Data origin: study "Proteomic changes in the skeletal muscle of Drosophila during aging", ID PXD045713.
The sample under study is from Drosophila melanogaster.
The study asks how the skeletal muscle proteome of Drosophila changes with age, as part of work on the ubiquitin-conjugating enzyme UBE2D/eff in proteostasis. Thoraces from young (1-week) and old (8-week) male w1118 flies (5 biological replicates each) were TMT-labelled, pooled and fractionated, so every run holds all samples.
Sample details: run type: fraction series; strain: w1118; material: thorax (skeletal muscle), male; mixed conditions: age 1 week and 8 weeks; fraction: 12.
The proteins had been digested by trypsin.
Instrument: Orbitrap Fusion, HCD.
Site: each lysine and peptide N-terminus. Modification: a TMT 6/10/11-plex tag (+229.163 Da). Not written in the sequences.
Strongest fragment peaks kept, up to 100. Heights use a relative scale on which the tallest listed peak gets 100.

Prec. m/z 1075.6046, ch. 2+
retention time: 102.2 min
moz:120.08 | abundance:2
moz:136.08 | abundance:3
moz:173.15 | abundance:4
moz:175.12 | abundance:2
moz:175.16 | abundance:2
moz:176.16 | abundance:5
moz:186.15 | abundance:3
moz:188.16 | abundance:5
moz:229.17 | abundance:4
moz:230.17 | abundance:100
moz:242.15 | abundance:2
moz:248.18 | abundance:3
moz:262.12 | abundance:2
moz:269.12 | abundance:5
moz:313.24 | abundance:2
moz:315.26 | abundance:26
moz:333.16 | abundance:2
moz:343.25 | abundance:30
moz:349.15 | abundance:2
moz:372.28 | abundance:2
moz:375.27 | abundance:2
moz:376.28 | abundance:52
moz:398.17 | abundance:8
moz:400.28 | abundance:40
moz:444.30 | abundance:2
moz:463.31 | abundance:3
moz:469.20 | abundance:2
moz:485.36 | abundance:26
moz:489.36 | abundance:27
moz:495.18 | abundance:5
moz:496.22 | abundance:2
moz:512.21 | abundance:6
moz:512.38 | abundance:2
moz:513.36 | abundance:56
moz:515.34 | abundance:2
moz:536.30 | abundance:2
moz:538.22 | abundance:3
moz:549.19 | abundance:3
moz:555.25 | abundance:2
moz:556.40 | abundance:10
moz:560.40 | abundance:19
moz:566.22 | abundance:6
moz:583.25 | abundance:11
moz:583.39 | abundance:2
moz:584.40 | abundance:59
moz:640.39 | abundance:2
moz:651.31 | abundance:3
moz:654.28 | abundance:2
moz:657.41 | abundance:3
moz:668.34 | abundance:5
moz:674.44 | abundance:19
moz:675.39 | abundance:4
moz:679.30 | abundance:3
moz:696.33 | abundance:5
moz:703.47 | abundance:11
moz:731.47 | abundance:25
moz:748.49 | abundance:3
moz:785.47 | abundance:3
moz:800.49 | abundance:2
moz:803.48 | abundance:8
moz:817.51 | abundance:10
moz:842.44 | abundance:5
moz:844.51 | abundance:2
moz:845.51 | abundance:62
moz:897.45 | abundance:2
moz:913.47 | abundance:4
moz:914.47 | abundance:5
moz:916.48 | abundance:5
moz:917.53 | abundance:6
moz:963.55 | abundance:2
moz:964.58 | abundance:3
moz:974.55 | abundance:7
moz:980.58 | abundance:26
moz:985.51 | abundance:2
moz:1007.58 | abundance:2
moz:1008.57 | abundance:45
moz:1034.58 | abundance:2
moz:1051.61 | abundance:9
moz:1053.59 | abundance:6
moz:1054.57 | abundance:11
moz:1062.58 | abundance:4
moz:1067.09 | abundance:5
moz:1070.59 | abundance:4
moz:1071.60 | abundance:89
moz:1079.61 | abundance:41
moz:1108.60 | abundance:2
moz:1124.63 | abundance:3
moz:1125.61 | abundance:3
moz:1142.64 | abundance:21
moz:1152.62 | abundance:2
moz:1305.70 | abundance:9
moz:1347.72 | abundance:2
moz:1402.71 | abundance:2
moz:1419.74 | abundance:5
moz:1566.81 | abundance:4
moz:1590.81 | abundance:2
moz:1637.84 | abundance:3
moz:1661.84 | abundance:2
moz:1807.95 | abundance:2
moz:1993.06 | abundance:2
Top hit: IGLAFNYAPGNENALK
P(correct): 99%
Competing matches: none found
Explained intensity: 88%
Bond coverage: 15 of 15
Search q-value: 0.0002
Source protein: Protein 4.1 homolog (cora, Q9V8R9)
Position in protein: 605-620
Observed mass: 2149.195 Da
What each peak is:
mz,ion
120.08,imm F
136.08,imm Y
230.17,cleaved tag
242.15,int GLA
262.12,int FN
269.12,int PGN
315.26,a1
333.16,int AFN
343.25,b1
349.15,int NYA
372.28,a2
376.28,y1
398.17,int PGNE
400.28,b2
485.36,a3
489.36,y2
496.22,int AFNY
512.21,int PGNEN
513.36,b3
536.30,y8^2
556.40,a4
560.40,y3
583.25,int PGNENA
584.40,b4
657.41,y4-NH3
674.44,y4
703.47,a5
731.47,b5
785.47,y5-H2O
803.48,y5
817.51,a6
845.51,b6
917.53,y6
974.55,y7
980.58,a7
1008.57,b7
1051.61,a8
1053.59,y8-H2O
1054.57,y8-NH3
1062.58,b8-NH3
1067.09,parent-NH3^2
1071.60,y8
1079.61,b8
1124.63,y9-H2O
1125.61,y9-NH3
1142.64,y9
1305.70,y10
1347.72,b11
1402.71,y11-NH3
1419.74,y11
1566.81,y12
1590.81,b13
1637.84,y13
1661.84,b14
1807.95,y15